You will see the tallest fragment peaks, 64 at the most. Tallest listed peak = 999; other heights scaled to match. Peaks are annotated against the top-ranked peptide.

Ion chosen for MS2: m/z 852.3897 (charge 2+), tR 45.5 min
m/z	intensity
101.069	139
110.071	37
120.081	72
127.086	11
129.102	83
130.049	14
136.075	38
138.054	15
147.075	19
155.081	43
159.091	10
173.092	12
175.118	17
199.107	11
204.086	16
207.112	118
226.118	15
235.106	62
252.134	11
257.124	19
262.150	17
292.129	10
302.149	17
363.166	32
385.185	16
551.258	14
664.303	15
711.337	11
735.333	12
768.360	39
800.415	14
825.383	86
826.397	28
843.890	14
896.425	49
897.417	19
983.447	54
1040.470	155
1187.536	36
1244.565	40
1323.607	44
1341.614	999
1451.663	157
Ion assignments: 101.069: immonium Q, 120.081: immonium F, 127.086: PG-28 internal, 155.081: PG internal, 175.118: y1, 207.112: a2, 226.118: QP internal, 235.106: b2, 262.150: y2, 292.129: FGS internal, 302.149: PGF internal, 363.166: b3, 664.303: b6, 711.337: y6, 735.333: y15(2+), 768.360: y7, 825.383: y8, 896.425: y9, 983.447: y10, 1040.470: y11, 1187.536: y12, 1244.565: y13, 1323.607: y14-18, 1341.614: y14, 1451.663: y15-18
Shortlist: {"SFQPGFGSAGGSNTFSR": "99%"}
Chemical formula: C74H106N22O25 | Precursor error: -3.0 ppm | Matched intensity: 85% | Bond coverage: 12 of 16 | Neutral mass: 1702.765 Da | Order not shown by the fragments: S1-F2, S12-F15

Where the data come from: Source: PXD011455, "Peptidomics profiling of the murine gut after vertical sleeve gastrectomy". The sample originates from Mus musculus. The sample: extract: 80% acetonitrile supernatant, HLB solid phase extraction, reduced and alkylated peptides. These peptides were analyzed without prior protease digestion. MS used: Q Exactive.